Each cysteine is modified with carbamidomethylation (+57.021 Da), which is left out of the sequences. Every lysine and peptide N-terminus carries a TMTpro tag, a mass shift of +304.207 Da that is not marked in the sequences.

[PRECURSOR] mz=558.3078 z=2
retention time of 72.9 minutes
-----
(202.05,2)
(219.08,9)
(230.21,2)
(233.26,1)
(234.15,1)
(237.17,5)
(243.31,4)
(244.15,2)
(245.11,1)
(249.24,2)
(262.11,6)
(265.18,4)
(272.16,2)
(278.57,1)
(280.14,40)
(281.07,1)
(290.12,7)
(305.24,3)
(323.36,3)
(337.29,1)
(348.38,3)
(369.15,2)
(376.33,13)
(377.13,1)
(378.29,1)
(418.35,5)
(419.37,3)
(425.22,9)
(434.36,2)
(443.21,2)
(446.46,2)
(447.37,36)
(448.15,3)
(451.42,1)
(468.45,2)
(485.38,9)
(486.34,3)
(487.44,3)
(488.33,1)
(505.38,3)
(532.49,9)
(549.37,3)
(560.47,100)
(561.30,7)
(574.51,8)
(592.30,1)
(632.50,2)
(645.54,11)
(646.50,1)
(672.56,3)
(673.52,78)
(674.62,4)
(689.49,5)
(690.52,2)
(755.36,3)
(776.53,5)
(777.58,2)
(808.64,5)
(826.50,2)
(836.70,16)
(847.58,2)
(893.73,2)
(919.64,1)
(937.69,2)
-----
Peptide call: AALIYTC, 99%
Mods: only the fixed ones; Mass error: -0.6 ppm; Intensity explained: 73%; Backbone bonds with an ion: 6 of 6; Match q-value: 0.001; Protein's organism: Homo sapiens; Peptide ends: one end was not made by the enzyme; Residues whose order the peaks leave open: none
Assignments:
b3 560.47
b4 673.52
y2 280.14
b2 447.37
b5 836.70
b1 376.33
a4 645.54
y3-H2O 425.22
a3 532.49
b3 M+1 561.30
y2-H2O 262.11
a5 808.64
b4 M+1 674.62
p-H2O(2+) 549.37
a1 348.38
b6 937.69
y3 443.21
b1 M+1 377.13

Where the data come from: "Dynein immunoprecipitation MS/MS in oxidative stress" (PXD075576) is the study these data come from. The specimen is from Homo sapiens. The study examines how oxidative stress triggers dynein-driven perinuclear clustering of organelles and whether this changes dynein's protein interactions. Dynein was immunoprecipitated from human cells under oxidative stress and control conditions, and co-precipitated proteins were quantified by TMT multiplexing. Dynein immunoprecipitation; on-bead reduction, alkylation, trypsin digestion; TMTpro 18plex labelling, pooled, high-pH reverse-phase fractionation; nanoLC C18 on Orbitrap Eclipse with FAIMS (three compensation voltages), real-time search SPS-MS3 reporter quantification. Digest: trypsin. The instrument was Orbitrap Eclipse, and the fragmentation method was HCD. Fragment tolerance: 0.5 m/z.